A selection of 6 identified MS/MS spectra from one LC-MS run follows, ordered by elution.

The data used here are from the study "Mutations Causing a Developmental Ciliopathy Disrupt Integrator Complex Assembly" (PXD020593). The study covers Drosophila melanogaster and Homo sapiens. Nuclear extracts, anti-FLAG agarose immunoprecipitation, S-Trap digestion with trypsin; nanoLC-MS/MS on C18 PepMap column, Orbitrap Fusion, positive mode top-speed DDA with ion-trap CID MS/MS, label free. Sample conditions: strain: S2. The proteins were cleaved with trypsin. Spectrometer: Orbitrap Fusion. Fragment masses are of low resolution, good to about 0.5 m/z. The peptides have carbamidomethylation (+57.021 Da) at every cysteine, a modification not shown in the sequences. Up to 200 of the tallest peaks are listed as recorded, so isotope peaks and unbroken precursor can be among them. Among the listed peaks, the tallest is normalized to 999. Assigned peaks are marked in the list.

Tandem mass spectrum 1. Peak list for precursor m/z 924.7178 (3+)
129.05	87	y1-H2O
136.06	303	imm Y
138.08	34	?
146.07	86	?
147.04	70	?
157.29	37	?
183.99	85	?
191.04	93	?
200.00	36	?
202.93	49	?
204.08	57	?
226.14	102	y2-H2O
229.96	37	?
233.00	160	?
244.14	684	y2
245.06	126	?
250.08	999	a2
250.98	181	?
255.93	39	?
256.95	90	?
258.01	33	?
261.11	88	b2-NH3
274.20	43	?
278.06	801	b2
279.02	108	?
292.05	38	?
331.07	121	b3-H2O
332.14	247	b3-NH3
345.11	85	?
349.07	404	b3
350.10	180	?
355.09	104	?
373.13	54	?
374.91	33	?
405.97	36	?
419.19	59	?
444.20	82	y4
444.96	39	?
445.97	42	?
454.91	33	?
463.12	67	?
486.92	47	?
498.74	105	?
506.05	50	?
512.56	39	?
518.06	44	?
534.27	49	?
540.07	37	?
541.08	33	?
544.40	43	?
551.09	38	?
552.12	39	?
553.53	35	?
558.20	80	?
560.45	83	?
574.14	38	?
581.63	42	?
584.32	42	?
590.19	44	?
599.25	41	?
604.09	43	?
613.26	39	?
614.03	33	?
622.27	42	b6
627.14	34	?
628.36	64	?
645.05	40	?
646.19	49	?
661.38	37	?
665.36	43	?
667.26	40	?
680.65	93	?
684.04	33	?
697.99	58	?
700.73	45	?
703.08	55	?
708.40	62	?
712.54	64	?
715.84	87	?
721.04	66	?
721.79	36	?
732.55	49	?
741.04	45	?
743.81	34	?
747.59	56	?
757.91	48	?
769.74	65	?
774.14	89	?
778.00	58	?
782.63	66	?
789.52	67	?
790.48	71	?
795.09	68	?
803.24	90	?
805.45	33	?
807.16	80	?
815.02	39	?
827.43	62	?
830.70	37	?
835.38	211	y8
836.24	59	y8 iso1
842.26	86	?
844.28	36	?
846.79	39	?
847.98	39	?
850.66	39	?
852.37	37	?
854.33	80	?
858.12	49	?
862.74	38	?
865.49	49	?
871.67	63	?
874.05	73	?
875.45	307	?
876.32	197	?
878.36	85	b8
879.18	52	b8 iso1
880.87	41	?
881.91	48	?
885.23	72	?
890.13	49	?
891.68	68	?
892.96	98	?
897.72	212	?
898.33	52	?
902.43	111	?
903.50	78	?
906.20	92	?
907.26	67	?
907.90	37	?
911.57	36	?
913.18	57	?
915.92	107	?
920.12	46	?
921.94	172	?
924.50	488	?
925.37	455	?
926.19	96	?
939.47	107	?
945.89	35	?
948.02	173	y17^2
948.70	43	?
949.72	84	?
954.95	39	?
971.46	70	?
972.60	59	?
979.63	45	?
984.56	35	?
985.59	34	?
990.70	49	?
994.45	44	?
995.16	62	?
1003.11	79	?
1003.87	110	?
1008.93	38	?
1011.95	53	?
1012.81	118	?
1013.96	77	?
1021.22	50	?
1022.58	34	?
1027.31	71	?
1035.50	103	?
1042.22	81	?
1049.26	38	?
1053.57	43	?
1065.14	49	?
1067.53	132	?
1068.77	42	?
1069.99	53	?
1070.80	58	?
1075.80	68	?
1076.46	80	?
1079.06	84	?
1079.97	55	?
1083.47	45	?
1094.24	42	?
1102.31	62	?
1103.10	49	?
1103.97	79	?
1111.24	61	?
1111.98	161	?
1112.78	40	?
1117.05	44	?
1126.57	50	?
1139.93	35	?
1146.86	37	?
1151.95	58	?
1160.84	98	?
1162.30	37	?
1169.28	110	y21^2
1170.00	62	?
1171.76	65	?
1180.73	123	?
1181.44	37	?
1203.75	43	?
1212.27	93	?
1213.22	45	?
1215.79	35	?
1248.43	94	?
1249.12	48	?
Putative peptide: NYASDAQQTTNHM(+15.99)NCNAGGYNAEPK (almost certain)
Modified residues: oxidation on M13
Theoretical neutral mass: 2771.1300 Da
Mass error: +0.6 ppm
Organism: Drosophila melanogaster
Measured neutral mass: 2771.132 Da

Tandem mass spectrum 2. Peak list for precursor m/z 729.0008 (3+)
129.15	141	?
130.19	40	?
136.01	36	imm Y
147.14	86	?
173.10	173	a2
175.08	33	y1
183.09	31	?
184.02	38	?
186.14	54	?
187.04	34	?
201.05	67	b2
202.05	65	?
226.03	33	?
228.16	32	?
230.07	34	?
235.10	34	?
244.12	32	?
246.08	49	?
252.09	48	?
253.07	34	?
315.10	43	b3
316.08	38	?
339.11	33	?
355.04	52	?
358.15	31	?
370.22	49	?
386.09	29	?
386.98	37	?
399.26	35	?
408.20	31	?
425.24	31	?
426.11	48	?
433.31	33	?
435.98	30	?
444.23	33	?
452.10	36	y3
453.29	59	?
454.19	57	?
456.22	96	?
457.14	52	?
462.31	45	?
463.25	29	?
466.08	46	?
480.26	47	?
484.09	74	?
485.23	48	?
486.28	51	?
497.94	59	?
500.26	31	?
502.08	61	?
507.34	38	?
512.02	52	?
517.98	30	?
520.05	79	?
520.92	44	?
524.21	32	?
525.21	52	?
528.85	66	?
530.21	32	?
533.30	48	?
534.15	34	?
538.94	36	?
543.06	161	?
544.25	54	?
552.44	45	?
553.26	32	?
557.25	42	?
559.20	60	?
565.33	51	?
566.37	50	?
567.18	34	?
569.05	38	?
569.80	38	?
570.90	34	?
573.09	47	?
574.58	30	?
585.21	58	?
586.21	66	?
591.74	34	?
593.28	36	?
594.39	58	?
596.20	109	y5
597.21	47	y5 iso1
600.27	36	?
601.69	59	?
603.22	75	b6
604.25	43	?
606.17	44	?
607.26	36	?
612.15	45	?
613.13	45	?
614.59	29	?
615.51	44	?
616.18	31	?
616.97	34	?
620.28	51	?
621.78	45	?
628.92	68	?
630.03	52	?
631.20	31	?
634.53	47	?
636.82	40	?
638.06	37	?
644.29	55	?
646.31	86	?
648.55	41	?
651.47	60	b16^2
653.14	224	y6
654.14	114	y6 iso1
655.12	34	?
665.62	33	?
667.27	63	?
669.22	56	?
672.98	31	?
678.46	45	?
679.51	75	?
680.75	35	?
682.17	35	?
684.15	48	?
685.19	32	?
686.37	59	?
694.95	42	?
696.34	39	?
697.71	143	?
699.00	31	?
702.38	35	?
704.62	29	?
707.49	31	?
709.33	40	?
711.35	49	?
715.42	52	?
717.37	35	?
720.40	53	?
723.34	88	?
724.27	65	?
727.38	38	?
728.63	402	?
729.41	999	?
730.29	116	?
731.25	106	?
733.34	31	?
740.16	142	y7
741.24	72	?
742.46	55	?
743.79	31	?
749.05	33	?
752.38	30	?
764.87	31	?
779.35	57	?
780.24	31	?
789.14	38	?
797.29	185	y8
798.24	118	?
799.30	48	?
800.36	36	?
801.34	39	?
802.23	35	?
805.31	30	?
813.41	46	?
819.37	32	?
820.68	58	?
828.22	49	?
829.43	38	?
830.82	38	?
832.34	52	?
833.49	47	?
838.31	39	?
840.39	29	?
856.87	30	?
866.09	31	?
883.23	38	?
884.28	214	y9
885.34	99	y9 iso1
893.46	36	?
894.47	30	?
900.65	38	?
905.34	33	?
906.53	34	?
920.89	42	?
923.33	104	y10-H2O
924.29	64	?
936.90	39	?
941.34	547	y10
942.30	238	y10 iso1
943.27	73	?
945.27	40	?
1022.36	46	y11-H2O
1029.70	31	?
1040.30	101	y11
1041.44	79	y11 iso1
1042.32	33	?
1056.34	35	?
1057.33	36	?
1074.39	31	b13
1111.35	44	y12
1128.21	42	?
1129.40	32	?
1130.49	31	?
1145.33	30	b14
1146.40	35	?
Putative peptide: SINSNSVGGGGSGAVGSGSGGSNYR (almost certain)
Modified residues: none
Theoretical neutral mass: 2183.9792 Da
Mass error: +0.6 ppm
Measured neutral mass: 2183.981 Da

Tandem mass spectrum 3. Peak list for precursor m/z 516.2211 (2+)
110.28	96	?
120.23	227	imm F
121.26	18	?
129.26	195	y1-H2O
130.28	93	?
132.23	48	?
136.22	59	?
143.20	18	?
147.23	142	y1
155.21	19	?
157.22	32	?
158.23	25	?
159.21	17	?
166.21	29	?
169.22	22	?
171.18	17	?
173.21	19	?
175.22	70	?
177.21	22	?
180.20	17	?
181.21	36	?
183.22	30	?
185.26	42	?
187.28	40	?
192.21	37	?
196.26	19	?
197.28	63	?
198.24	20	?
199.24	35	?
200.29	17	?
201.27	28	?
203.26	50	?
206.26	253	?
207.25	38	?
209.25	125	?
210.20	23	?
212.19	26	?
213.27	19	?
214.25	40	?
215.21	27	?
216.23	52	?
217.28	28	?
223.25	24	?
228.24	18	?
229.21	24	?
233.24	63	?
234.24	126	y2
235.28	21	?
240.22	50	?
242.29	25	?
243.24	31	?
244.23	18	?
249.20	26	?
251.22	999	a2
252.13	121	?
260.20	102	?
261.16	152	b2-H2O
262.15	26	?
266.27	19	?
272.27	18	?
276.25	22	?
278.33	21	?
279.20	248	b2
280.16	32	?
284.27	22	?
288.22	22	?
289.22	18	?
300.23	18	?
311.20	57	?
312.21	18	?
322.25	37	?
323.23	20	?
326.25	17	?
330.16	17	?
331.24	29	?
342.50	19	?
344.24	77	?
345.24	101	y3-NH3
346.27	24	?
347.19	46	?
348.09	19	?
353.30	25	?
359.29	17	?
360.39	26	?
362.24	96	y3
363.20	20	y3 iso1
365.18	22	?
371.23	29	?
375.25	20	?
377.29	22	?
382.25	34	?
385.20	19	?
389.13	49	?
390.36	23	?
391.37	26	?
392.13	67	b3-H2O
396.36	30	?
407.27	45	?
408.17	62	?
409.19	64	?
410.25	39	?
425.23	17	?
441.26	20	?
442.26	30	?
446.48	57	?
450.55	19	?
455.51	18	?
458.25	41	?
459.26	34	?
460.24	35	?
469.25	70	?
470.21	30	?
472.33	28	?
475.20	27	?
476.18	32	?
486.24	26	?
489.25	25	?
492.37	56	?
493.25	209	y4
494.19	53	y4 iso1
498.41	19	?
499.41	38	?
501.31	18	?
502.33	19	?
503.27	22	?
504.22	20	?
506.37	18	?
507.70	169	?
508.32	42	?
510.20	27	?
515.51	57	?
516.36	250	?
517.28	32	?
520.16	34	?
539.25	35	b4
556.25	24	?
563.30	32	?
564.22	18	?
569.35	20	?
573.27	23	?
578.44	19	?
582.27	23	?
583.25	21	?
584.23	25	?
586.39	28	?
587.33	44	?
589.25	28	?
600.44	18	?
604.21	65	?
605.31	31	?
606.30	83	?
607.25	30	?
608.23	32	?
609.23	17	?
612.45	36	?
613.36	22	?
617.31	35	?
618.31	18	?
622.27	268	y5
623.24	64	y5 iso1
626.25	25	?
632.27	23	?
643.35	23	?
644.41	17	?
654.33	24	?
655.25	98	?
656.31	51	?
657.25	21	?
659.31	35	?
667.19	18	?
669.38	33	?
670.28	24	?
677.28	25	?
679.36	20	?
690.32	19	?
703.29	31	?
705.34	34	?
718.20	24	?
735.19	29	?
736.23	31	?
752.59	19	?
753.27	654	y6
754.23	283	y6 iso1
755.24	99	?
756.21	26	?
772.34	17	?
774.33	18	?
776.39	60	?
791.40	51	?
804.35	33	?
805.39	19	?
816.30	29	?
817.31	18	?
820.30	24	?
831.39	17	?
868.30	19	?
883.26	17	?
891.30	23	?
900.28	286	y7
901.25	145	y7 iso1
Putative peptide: MFMEMQSK (almost certain)
Modified residues: none
Theoretical neutral mass: 1030.4286 Da
Mass error: -0.9 ppm
Measured neutral mass: 1030.428 Da

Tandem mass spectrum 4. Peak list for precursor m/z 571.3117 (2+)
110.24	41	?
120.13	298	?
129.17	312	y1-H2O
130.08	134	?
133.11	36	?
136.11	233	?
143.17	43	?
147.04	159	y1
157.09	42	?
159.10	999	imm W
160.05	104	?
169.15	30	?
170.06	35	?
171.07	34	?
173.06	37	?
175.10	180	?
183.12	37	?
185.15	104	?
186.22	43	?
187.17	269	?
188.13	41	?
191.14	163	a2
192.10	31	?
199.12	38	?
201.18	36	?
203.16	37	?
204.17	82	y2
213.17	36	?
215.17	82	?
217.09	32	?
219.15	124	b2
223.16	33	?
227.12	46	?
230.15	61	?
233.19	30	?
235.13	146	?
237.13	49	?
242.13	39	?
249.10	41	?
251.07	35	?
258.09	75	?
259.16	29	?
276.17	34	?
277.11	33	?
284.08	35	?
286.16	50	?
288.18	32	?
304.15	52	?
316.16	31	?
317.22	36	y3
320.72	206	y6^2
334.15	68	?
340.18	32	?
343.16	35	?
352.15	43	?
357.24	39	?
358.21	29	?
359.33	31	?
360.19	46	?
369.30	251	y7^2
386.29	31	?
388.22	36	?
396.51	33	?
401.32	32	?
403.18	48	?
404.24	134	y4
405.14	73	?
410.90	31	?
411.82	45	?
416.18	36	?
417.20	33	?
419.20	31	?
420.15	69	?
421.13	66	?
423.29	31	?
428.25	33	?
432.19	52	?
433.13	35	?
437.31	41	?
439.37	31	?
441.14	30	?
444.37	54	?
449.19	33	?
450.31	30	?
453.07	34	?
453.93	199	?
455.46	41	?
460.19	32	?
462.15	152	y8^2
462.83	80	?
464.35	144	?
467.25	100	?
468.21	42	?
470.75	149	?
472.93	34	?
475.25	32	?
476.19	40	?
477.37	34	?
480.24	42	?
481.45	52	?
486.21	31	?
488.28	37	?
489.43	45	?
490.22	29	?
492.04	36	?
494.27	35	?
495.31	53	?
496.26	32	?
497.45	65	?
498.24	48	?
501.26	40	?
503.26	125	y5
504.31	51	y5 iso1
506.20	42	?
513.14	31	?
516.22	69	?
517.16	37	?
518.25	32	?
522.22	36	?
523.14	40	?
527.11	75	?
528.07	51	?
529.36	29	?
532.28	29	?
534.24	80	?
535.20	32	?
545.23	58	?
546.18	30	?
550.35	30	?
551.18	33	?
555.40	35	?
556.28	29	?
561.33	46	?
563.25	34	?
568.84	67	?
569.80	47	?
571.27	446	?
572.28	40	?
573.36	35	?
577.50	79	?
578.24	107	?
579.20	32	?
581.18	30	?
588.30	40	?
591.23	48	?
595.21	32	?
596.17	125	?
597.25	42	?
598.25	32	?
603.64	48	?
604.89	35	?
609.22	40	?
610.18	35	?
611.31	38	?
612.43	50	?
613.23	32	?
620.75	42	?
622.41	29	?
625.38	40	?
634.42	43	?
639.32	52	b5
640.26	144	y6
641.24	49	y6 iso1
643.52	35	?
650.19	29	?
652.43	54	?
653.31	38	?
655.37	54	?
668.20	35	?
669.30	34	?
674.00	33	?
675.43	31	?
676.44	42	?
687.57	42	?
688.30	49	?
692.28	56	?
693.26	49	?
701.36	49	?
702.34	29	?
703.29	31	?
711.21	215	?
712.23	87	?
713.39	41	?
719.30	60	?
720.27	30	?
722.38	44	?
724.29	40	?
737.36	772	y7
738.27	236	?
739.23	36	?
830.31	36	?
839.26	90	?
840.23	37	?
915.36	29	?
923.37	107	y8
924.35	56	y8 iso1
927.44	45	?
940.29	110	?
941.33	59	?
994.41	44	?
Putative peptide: FAWPHVSLGK (almost certain)
Modified residues: none
Theoretical neutral mass: 1140.6080 Da
Mass error: +0.7 ppm
Measured neutral mass: 1140.609 Da

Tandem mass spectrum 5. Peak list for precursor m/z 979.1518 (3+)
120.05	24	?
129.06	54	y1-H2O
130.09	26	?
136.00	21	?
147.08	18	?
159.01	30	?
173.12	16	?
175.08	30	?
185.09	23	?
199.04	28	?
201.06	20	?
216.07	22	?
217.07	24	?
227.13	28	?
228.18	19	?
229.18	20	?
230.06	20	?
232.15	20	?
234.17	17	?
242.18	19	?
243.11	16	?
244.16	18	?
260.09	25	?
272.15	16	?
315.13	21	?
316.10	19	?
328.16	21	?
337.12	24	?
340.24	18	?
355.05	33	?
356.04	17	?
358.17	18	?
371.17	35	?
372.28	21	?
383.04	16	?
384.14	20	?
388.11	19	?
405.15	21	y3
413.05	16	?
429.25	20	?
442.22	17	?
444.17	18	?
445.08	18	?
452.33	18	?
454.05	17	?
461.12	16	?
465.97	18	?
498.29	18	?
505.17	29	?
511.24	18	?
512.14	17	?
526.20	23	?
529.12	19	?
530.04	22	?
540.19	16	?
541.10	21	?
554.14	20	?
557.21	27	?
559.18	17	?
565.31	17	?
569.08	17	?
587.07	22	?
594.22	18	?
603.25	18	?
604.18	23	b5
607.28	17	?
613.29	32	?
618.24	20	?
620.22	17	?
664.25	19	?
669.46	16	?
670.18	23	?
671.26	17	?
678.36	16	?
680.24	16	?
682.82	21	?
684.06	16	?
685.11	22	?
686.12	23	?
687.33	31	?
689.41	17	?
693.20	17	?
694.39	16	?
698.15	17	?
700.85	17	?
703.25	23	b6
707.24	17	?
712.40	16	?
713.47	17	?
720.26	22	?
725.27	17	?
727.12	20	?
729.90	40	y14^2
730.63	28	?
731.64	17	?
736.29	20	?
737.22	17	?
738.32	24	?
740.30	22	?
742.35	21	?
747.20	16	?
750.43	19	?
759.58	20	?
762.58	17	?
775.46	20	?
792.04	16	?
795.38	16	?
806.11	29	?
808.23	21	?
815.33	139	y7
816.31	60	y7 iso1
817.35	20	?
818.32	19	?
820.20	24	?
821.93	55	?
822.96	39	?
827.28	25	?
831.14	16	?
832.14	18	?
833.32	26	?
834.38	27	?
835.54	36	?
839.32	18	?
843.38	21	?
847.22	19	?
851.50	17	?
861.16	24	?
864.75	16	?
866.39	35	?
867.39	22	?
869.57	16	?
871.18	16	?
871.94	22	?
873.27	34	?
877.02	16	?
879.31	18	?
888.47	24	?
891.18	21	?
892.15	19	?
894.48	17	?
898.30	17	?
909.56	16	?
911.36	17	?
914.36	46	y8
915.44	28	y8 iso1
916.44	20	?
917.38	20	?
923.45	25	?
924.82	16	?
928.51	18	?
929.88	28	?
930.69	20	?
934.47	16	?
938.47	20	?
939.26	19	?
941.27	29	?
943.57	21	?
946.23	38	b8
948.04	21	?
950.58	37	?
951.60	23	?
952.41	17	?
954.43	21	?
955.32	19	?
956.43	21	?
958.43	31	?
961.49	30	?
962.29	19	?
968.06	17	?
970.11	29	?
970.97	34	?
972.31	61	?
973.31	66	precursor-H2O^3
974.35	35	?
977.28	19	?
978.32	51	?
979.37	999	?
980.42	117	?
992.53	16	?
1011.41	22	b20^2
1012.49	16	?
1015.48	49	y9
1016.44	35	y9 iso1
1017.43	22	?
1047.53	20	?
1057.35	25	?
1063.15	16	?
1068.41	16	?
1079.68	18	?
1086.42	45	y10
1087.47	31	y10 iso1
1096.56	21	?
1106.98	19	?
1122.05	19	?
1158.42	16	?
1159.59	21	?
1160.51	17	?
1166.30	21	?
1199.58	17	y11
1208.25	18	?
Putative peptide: QMQSEVDKQMAGGSTTGLATVPLSLEEK (highly likely)
Modified residues: none
Theoretical neutral mass: 2934.4314 Da
Mass error: +0.7 ppm
Organism: Drosophila melanogaster
Measured neutral mass: 2934.434 Da

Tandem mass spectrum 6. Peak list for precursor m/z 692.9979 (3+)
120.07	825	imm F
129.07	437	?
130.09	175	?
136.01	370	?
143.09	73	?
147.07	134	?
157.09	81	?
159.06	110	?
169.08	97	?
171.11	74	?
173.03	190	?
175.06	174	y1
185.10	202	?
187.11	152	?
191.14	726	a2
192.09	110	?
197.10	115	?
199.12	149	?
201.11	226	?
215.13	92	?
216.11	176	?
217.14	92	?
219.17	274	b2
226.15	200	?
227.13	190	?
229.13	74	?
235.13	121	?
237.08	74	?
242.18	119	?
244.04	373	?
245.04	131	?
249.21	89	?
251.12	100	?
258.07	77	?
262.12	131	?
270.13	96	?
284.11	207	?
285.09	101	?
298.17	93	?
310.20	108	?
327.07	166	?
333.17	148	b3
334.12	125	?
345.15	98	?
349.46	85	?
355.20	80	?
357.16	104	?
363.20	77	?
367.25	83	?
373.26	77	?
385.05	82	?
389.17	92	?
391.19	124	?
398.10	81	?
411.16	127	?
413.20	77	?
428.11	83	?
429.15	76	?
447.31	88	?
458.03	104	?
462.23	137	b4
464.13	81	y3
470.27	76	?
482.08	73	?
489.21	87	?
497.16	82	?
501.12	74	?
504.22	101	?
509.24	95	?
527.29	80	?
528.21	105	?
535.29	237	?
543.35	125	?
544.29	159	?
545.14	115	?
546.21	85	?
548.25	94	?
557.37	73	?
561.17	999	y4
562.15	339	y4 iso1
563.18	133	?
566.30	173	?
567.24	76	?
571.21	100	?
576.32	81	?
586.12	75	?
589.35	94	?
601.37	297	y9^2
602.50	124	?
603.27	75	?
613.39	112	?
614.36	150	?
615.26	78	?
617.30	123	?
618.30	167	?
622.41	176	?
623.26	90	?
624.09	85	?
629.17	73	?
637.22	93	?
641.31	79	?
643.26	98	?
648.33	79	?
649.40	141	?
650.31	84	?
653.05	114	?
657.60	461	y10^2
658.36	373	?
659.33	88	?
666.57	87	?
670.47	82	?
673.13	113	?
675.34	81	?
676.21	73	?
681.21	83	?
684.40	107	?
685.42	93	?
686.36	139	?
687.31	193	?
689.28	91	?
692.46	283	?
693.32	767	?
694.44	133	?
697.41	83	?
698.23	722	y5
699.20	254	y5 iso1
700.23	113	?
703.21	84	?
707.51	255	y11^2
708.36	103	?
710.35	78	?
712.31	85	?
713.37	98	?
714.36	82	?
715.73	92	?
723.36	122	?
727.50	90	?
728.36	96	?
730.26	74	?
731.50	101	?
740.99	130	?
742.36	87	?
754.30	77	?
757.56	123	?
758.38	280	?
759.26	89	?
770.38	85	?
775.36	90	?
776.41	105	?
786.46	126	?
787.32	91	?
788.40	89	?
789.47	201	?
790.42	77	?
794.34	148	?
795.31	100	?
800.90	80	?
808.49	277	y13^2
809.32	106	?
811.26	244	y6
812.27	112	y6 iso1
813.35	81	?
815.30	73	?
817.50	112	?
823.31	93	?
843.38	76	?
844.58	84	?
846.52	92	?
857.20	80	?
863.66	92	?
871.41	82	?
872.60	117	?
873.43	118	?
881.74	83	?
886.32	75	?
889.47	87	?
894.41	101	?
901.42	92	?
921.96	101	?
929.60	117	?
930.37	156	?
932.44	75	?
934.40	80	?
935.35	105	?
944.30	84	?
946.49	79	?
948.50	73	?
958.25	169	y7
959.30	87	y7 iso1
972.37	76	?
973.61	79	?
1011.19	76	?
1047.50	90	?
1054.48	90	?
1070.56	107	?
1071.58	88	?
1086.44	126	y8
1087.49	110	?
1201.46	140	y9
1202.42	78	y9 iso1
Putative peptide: AFNETTVIDQFIHPCER (almost certain)
Modified residues: only the fixed ones
Theoretical neutral mass: 2075.9735 Da
Mass error: -0.8 ppm
Organism: Drosophila melanogaster
Measured neutral mass: 2075.972 Da